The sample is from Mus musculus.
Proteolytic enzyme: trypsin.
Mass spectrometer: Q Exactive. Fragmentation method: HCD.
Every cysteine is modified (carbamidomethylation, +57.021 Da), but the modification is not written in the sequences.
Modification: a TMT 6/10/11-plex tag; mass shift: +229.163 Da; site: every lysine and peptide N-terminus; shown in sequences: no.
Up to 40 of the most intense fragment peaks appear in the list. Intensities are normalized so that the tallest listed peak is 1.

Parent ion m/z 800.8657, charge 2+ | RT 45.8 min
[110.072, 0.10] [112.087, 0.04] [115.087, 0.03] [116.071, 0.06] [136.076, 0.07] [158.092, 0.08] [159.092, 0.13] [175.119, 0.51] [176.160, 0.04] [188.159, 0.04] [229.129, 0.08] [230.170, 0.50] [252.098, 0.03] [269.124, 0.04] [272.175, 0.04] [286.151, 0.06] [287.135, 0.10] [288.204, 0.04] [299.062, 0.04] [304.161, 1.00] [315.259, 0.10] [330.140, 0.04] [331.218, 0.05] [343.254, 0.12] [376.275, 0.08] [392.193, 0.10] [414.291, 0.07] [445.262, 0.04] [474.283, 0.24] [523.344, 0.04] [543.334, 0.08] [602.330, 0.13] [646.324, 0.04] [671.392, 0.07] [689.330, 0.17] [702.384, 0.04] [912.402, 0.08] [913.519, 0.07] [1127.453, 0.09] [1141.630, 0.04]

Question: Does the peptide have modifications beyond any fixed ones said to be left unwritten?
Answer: Nope.

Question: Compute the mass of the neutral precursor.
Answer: Multiplying (m/z − 1.00728) by 2 gives a neutral mass of 1599.717 Da.

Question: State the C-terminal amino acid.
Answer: R, arginine.

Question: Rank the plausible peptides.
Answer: TNEDYCDWIR
ID confidence: 0.99

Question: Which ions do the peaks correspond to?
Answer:
imm R-NH3	112.087
imm Y	136.076
y(1)-NH3	158.092
imm W	159.092
y(1)	175.119
cleaved tag	230.170
y(2)	288.204
b(1)	331.218
b(2)	445.262
y(3)	474.283
b(4)	689.330
y(6)	912.402
b(7)	1127.453

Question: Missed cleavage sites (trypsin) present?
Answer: No, none.